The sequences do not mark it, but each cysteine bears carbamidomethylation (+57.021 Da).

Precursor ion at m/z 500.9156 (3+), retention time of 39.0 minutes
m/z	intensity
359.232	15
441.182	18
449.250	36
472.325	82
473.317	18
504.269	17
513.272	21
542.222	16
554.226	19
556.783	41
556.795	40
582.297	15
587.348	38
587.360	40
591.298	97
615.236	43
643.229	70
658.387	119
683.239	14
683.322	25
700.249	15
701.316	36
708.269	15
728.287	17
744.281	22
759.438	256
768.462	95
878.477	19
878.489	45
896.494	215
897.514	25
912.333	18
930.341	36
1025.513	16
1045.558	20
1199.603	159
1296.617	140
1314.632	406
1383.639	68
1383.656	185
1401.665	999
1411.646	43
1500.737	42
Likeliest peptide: VSDSSEHTADIAIR, very high
Monoisotopic mass: 1499.7216 Da
Error: +2.2 ppm
Intensity explained: 78%
Bond coverage: 10 of 13
Precursor neutral mass: 1499.725 Da
Order taken from the database: I11-R14
What each peak is: y(4) 472.325 | y(5) +D 587.348 | y(6) +A 658.387 | y(7) +T 759.438 | y(8) +H 896.494 | y(9)++ +E 513.272 | y(10)++ +S 556.783 | y(11) +S 1199.603 | y(12) +D 1314.632 | y(13) +S 1401.665 | y(8)-H2O 878.489 | y(9)-H2O++ 504.269 | y(11)-H2O++ 591.298 | y(12)-H2O 1296.617 | y(13)-H2O 1383.656 | parent 1500.737

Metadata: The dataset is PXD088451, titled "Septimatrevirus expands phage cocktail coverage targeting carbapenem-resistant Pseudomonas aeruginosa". Proteins extracted in SDT buffer at 95°C, FASP digestion with trypsin, peptides extracted with formic acid/acetonitrile into PEG-preloaded vials; nanoLC (RSLC, 2-column, 108 min) DDA on timsTOF HT. Digestion enzyme: trypsin. Measured on timsTOF HT.